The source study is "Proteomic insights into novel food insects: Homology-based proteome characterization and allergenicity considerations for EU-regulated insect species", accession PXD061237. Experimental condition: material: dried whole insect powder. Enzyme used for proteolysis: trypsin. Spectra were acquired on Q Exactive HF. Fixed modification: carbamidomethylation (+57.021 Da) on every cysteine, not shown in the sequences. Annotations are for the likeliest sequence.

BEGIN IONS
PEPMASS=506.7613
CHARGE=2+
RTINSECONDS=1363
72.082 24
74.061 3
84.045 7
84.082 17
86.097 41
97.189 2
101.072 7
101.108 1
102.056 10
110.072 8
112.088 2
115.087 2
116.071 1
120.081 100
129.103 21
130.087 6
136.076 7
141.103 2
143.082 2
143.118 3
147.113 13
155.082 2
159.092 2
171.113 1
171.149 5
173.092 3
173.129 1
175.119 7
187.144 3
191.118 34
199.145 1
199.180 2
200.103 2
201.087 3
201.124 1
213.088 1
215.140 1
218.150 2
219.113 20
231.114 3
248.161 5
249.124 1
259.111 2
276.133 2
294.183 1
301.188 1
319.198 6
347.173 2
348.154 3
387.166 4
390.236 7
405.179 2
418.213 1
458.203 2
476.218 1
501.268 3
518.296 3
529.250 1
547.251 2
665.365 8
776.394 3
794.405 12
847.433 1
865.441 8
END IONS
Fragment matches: 120.081 F immonium | 191.118 a2 | 129.103 y1-H2O | 219.113 b2 | 84.082 K-NH3 immonium | 147.113 y1 | 794.405 y7 | 102.056 E immonium | 665.365 y6 | 865.441 y8 | 84.045 E-H2O immonium | 390.236 y4 | 101.072 Q immonium | 130.087 y1-NH3 | 319.198 y3 | 248.161 y2 | 387.166 int EFQ-H2O | 348.154 b3 | 201.087 int AE | 74.061 T immonium | 518.296 y5 | 173.092 int AT | 501.268 y5-NH3 | 776.394 y7-H2O | 276.133 int FQ | 143.082 int AA | 115.087 int AA-CO | 347.173 int FQA | 155.082 int AT-H2O | 200.103 int QA | 405.179 int EFQ | 476.218 int AEFQ | 301.188 y3-H2O | 847.433 y8-H2O | 101.108 K immonium
Rank 1: FAEFQAATK (prob. 0.99)
Mods: none; Elemental formula: C47H69N11O14; Monoisotopic mass: 1011.5025 Da; Protein: Elongation factor 1-gamma (Q8T8P6); Order taken from the database: none